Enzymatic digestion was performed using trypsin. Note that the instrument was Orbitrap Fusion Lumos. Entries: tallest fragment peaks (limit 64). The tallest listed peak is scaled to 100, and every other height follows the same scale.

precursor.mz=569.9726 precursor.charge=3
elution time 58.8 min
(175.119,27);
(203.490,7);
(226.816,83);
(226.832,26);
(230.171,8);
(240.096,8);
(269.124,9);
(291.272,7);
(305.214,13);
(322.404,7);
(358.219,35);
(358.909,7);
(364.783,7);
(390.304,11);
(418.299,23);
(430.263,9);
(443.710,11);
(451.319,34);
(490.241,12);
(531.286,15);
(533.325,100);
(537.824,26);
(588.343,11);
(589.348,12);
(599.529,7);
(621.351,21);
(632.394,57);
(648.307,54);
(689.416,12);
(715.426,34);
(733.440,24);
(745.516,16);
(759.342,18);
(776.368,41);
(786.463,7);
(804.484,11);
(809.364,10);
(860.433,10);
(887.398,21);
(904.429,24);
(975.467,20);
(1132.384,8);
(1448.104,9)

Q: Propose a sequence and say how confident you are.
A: [TMTpro]-IDVTAQQGTWER
Confidence: very high

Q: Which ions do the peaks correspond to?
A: b2 (533.325) | b3 (632.394) | y5 (648.307) | y6 (776.368) | b4-H2O (715.426) | y1 (175.119) | b4 (733.440) | y7 (904.429) | b1 (418.299) | y7-NH3 (887.398) | y8 (975.467) | y6-NH3 (759.342) | cleaved tag (305.214) | y3 (490.241) | b5 (804.484) | a1 (390.304) | y7-H2O++ (443.710) | b5-H2O (786.463)